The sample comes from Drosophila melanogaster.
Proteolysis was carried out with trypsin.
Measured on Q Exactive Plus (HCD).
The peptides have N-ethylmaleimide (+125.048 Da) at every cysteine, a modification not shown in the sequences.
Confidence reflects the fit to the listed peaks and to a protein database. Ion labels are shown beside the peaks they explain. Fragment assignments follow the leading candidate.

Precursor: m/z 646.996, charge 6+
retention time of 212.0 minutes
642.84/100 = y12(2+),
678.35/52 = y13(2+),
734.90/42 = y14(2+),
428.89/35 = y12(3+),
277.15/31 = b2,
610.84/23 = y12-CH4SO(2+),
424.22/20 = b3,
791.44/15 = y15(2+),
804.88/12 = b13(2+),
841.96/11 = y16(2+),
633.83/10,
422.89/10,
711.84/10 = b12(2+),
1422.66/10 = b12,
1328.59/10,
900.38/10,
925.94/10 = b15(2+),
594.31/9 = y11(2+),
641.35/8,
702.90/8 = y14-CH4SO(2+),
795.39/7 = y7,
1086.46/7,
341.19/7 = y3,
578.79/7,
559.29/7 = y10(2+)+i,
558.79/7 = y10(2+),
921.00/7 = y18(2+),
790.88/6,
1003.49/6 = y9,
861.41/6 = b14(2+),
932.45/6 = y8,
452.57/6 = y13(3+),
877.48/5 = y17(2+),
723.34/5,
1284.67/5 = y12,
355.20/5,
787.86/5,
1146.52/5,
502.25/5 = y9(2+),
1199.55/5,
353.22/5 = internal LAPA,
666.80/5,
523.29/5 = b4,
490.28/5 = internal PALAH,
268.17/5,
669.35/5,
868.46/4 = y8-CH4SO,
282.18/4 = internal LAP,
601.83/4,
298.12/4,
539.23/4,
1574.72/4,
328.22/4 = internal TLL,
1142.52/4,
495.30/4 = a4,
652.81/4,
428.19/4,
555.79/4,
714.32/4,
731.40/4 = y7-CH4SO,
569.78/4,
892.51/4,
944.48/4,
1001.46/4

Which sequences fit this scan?
* YLFVGEGQQRDEWLEWSATLLAPALAHHM[Oxidation]AVGHK	99%

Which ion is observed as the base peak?
m/z 642.84 is assigned as y12(2+), that is, the last 12 residues (PALAHHMAVGHK), charge 2+.